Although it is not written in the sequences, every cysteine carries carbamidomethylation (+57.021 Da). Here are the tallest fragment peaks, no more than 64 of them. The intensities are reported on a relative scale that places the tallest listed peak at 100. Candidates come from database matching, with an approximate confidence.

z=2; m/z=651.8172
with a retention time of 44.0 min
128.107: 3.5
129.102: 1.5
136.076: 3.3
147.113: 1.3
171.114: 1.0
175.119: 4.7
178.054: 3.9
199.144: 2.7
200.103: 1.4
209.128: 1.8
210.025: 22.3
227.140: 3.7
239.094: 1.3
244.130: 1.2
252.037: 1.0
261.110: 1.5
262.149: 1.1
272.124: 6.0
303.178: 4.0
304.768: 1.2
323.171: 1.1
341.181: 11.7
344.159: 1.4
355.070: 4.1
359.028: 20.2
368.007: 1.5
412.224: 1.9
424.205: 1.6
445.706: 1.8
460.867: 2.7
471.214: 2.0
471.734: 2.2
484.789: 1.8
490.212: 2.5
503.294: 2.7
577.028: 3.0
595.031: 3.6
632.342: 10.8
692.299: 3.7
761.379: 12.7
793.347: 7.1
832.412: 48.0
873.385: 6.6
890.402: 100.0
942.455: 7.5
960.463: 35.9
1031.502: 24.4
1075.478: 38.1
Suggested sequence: GDVAQAEEQLSR
Assignment confidence: high
Modified residues: none
Molecular formula: C52H87N17O22
Theoretical neutral mass: 1301.6212 Da
Precursor error: -1.0 ppm
Matched intensity: 37%
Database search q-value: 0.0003
Measured neutral mass: 1301.620 Da
Order not fixed by the main ion series: G1-V3, Q9-L10
Fragment ions:
  175.12 y1
  244.13 a3
  262.15 y2
  272.12 b3
  471.21 b5
  471.73 y8-H2O^2+
  503.29 y4
  632.34 y5
  761.38 y6
  832.41 y7
  942.46 y8-H2O
  960.46 y8
  1031.50 y9

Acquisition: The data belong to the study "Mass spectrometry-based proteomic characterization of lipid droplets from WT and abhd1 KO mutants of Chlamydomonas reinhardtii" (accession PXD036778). Source organism: Chlamydomonas reinhardtii. Sample details: material: isolated lipid droplets; treatment: nitrogen starvation; genotype: abhd1-2 knockout. The protease used was trypsin. Measurements were performed with Q Exactive HF as the instrument.